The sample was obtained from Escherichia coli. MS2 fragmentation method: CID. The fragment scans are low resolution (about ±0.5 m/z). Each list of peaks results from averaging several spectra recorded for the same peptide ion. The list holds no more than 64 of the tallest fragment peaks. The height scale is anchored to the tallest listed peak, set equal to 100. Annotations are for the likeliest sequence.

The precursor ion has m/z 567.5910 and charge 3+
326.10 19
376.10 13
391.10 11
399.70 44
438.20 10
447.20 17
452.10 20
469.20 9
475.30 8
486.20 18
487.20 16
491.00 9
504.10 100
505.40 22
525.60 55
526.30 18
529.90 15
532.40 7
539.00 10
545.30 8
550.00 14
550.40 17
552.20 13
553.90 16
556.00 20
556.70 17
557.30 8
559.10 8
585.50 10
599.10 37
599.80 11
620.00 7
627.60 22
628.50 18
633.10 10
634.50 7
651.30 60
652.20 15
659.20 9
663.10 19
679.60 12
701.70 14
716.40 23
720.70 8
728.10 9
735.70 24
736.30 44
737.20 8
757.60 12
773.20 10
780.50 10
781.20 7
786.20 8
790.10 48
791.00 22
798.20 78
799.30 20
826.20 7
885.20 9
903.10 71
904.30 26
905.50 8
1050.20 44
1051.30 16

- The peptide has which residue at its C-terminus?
  Lysine (K).

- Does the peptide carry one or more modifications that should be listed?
  No modification to report.

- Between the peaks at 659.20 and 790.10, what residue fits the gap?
  It works out to 130.90, which fits methionine (M) (residue mass 131.04).

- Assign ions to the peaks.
  y3 +DNK = 376.10; y5 +GA = 504.10; y6 +F = 651.30; y6++ = 326.10; y7 +F = 798.20; y7++ = 399.70; b7 = 659.20; b8 +M = 790.10; b9 +I = 903.10; b9++ = 452.10; b10 +F = 1050.20; b10++ = 525.60; b11++ +F = 599.10; b12++ +G = 627.60; b13++ +A = 663.10; y6-H2O = 633.10; y7-NH3 = 781.20; y4 or y8-H2O++ = 447.20; y6 isotope = 652.20; b8 isotope = 791.00; y7 isotope = 799.30; b10 isotope = 1051.30

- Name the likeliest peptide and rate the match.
  TAAQDGDMIFFGADNK
Conf.: 99%
Other possibilities: none close

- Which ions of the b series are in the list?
  b7, b8, b9, b10, b11, b12 and b13.